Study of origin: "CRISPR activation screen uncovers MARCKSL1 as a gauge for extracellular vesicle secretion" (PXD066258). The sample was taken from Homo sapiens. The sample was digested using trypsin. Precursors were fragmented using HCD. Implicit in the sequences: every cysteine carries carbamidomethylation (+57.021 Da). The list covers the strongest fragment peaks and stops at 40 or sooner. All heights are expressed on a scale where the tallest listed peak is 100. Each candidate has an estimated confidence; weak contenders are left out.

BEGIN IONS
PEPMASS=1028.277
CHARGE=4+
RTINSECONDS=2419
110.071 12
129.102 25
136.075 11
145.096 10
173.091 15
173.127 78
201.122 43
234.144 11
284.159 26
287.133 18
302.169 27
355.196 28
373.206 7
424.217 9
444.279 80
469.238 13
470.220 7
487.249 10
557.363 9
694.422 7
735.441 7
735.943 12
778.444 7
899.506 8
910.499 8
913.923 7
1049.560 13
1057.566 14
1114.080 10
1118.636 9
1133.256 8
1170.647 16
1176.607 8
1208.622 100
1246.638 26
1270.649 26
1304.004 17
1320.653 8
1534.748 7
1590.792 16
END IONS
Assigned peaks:
234.144: y2
444.279: y4
557.363: y5
694.422: y6
910.499: y8
1057.566: y9
1170.647: y10
778.444: y14 2+
899.506: y16 2+
1049.560: y19 2+
1114.080: y20 2+
1133.256: y30 3+
1208.622: y32 3+
1246.638: y33 3+
1304.004: y35 3+
201.122: b2
302.169: b3
373.206: b4
487.249: b5
129.102: y1-H2O
284.159: b3-H2O
355.196: b4-H2O
469.238: b5-H2O
470.220: b5-NH3
173.127: a2
145.096: internal TA-CO
173.091: internal TA
287.133: internal TAN
110.071: immonium H
Possible identities:
1. SLTANPELIDRLACLSEEGNEIESGKIIFSEHLPLSK (prob. 0.90)
Elemental formula: C179H293N47O61S | Theoretical neutral mass: 4109.0991 Da | Cleavages seen: 16 of 36 | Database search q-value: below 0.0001